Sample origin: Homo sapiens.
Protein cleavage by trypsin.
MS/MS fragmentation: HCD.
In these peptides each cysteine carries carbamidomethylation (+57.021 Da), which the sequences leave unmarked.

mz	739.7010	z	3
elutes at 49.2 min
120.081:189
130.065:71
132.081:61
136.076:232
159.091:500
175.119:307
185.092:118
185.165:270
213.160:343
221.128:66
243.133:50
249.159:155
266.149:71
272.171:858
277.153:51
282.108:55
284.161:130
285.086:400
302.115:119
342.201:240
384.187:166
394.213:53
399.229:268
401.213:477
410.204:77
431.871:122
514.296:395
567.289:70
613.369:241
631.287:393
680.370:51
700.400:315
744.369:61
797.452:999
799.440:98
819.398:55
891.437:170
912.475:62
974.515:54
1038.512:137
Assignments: 175.119 y(1)+ +R; 401.213 y(3)+ +PE; 514.296 y(4)+ +L; 613.369 y(5)+ +V; 700.400 y(6)+ +S; 797.452 y(7)+ +P; 399.229 y(7)++; 912.475 y(8)+ +D; 277.153 b(2)+ +IY; 384.187 y(3)-NH3+; 249.159 a(2)+; 185.092 PS internal; 185.165 VL-CO internal; 213.160 VL internal; 266.149 PSV-H2O internal; 284.161 PSV internal; 302.115 WD internal; 136.076 imm(Y); 159.091 imm(W)
Best hit: IYENEDQLLWDPSVLPER picked at isotope +1
Assignment confidence: good
Share of listed intensity explained: 61% | Bonds covered: 8 of 17 | Protein match: Mesoderm induction early response protein 2 (MIER2, Q8N344) | Order not fixed by the main ion series: I1-Y2, E3-W10, P16-E17